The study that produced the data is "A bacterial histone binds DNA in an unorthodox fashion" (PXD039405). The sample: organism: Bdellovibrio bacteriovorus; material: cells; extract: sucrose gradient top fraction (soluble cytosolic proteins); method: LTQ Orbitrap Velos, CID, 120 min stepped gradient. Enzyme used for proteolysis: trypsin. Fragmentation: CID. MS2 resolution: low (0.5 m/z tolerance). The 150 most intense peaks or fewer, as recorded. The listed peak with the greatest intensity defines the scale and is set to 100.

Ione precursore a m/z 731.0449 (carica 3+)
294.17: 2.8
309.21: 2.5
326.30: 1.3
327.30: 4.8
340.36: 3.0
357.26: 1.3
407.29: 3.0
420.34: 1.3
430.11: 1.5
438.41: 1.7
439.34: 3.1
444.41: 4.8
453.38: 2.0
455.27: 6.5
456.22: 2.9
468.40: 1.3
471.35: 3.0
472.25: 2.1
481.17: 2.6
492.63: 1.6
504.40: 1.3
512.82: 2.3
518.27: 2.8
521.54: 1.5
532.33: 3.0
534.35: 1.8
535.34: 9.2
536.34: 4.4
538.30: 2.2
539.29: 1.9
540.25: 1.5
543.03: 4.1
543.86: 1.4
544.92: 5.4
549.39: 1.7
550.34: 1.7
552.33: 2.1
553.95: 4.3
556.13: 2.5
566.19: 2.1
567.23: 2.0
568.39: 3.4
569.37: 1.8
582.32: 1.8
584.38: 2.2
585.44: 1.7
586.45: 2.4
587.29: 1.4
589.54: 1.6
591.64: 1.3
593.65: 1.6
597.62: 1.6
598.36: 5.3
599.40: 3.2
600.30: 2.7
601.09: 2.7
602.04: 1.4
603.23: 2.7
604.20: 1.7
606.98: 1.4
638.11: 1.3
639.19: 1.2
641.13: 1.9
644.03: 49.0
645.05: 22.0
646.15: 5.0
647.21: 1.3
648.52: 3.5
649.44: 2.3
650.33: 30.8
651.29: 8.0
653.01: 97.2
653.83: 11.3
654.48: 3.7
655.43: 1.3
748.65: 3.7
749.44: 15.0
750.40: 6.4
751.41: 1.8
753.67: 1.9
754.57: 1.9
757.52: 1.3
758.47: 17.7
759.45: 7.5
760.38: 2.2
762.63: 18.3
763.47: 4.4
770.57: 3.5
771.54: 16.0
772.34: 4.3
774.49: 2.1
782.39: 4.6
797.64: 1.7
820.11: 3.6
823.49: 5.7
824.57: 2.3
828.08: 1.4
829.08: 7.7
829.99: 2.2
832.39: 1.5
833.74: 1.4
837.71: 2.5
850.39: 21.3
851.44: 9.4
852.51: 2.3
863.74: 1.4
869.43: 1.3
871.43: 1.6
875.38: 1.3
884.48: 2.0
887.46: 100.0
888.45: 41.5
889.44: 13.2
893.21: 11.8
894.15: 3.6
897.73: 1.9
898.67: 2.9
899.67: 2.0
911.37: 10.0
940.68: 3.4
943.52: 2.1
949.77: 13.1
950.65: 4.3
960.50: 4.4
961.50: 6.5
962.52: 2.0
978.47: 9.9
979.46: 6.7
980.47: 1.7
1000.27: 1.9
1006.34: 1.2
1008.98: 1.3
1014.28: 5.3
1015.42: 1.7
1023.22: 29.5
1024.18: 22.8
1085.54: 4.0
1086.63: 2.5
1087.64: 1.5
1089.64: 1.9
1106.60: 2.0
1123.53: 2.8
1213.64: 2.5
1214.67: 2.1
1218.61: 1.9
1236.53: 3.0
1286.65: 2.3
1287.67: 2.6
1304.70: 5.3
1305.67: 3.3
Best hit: RM[+15.9949]LDILEPTQQTVDQLM[+15.9949]K (99%)
Mods: oxidation on M2 and oxidation on M17
Calculated mass: 2190.1024 Da
Matched intensity: 62%
Bond coverage: 12 of 17
Species: Bdellovibrio bacteriovorus
Stretches of unproven order: R1-D4, P8-T9
Fragment ions: 294.17 y2; 407.29 y3; 518.27 y4-NH3; 532.33 b4; 535.34 y4; 536.34 y4 isotope; 644.03 y11-H2O++; 650.33 y5; 651.29 y5 isotope; 653.01 y11++; 749.44 y6; 750.40 y6 isotope; 758.47 b6; 759.45 b6 isotope; 762.63 b13-H2O++; 771.54 b13++; 850.39 y7; 851.44 y7 isotope; 887.46 b7; 888.45 b7 isotope; 893.21 b15++; 949.77 b16++; 960.50 y8-H2O; 961.50 y8-NH3; 962.52 y8-NH3 isotope; 978.47 y8; 979.46 y8 isotope; 1023.22 b17++; 1085.54 b9; 1086.63 b9 isotope; 1106.60 y9; 1213.64 b10; 1214.67 b10 isotope; 1304.70 y11; 1305.67 y11 isotope